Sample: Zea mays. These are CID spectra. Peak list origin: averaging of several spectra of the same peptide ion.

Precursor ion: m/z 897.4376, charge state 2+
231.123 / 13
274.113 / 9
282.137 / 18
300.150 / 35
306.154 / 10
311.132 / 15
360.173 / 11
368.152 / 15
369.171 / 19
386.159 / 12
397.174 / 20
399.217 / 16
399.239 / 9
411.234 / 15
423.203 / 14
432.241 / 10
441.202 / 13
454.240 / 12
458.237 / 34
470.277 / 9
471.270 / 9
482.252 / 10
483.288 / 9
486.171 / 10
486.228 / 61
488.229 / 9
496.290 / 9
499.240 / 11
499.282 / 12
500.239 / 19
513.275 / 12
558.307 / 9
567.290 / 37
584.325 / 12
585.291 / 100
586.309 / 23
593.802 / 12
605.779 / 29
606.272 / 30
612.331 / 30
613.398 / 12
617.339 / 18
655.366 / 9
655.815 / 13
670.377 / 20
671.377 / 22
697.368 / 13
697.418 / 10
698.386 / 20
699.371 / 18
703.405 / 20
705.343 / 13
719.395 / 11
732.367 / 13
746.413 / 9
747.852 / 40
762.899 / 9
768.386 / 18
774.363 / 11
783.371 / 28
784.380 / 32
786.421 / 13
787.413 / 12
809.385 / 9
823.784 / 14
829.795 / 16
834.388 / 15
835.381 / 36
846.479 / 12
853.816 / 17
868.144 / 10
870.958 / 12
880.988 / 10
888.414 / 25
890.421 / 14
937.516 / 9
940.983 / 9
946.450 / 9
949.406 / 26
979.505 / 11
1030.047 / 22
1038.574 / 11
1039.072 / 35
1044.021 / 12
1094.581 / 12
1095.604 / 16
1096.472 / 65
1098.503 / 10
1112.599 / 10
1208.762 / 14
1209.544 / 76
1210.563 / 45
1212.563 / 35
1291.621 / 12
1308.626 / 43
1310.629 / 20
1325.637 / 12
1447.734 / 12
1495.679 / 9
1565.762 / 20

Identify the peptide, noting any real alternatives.
EVAWVIFDEVHYMR
Estimated probability: 99%

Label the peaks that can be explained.
585.291 b5
1209.544 y9
1096.472 y8
486.228 b4
1210.563 y9 iso1
1308.626 y10
747.852 y11++
567.290 b5-H2O
300.150 b3
458.237 a4
606.272 y4
783.371 y12++
949.406 y7
888.414 p-H2O++
670.377 a6
698.386 b6
282.137 b3-H2O
834.388 y6
705.343 y5
1325.637 b11
774.363 y12-H2O++
306.154 y2
399.239 int(WVI)
470.277 int(AWVI)

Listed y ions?
y2, y4, y5, y6, y7, y8, y9, y10, y11 and y12.